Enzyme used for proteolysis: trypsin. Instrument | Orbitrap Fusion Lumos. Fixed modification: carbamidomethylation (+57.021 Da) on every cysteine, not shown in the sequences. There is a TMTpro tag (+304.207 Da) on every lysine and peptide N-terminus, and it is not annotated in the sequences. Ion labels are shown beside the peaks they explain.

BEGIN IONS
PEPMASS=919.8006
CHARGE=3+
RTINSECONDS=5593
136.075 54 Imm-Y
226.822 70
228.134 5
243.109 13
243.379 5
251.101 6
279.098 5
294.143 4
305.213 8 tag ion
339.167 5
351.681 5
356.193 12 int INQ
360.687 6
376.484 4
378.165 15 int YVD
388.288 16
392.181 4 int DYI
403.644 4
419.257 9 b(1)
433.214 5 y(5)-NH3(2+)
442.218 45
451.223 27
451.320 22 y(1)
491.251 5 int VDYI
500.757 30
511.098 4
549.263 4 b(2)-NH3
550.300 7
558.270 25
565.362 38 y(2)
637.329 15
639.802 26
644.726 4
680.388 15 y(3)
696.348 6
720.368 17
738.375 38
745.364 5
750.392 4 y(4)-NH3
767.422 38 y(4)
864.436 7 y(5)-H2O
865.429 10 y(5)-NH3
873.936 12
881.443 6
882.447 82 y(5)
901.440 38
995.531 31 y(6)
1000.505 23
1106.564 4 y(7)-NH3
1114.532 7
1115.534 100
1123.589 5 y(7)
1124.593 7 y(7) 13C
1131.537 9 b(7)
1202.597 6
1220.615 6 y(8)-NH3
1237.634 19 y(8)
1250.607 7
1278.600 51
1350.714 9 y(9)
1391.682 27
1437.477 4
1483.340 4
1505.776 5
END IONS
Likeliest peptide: NM[+15.9949]STYVDYIINQIDSDNK (prob. 0.99)
Calculated monoisotopic mass: 2756.3824 Da
Error: -0.9 ppm
Share of listed intensity explained: 38%
Residues the ladder does not order: M2-D7, Y8-I9